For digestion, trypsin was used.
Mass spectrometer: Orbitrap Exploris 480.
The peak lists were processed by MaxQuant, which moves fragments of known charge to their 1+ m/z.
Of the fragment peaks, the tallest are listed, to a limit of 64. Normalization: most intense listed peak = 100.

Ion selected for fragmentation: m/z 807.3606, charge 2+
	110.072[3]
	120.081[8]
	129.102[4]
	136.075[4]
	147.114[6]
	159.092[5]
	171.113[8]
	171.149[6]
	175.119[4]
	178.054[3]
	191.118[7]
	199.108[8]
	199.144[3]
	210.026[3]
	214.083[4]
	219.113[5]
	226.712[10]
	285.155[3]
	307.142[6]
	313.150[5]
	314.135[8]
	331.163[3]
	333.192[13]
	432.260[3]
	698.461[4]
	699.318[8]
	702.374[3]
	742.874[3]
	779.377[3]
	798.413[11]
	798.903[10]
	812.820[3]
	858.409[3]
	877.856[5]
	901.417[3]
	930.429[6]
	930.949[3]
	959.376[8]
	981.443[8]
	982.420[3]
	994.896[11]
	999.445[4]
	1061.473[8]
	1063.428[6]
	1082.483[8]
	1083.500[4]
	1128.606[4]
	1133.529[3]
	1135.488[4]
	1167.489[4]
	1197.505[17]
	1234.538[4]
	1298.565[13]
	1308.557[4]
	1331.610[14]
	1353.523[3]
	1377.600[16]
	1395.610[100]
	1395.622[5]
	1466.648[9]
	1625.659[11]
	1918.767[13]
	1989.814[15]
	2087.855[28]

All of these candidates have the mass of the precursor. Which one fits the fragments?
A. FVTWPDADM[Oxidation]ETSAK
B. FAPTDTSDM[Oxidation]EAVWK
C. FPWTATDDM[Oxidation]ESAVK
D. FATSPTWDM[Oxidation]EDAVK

B. The number of matched b and y ions is 2 for A, 11 for B, 3 for C and 4 for D.

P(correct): 99%
Annotation:
120.081 immonium F
129.102 y1-H2O
147.114 y1
159.092 immonium W
171.113 internal AV
191.118 a2
199.108 internal PT
219.113 b2
314.135 internal PTD
333.192 y2
432.260 y3
779.377 y6
981.443 y8
1082.483 y9
1197.505 y10
1298.565 y11
1331.610 y12-CH4SO
1377.600 y12-H2O
1395.610 y12
1466.648 y13